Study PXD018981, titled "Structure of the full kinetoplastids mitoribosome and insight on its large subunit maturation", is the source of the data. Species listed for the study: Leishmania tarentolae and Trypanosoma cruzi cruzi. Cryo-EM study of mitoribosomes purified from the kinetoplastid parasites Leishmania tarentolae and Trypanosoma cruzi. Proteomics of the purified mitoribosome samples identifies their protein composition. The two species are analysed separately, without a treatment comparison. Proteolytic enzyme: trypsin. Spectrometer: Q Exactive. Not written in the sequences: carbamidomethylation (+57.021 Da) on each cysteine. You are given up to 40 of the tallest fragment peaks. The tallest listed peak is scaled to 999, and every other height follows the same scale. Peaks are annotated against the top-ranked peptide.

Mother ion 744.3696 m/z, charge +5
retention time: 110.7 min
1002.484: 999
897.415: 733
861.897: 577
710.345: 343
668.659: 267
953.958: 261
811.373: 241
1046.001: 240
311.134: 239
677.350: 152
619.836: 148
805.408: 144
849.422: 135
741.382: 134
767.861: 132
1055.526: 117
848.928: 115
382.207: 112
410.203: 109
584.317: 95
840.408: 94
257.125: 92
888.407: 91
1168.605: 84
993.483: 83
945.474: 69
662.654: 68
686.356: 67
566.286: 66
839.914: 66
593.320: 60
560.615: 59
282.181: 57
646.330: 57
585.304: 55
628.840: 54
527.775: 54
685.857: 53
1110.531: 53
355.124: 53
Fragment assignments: 710.345 y12 2+; 767.861 y13 2+ +D; 811.373 y14 2+ +S; 861.897 y15 2+ +T; 897.415 y16 2+ +A; 953.958 y17 2+ +L; 1002.484 y18 2+ +P; 668.659 y18 3+; 1046.001 y19 2+ +S; 257.125 b2 +QQ; 593.320 b10 2+; 628.840 b11 2+ +A; 686.356 b12 2+ +D; 888.407 y16-H2O 2+; 993.483 y18-H2O 2+; 311.134 b3-NH3; 410.203 b4-NH3; 1055.526 b9-NH3; 527.775 b9-H2O 2+; 1168.605 b10-NH3; 584.317 b10-H2O 2+; 619.836 b11-H2O 2+; 677.350 b12-H2O 2+; 741.382 b13-H2O 2+; 805.408 b14-H2O 2+; 848.928 b15-H2O 2+; 849.422 b15-NH3 2+; 282.181 internal PLA
Top candidate: QQAVVDRFQIADQQSPLATSDGMGREELAHTYR
Confidence: 90%
Mods: none
Elemental formula: C157H249N49O54S
Calculated monoisotopic mass: 3716.7965 Da
Share of listed intensity explained: 88%
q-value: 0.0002
Precursor neutral mass: 3716.812 Da
Order not shown by the fragments: A3-I10, G22-R33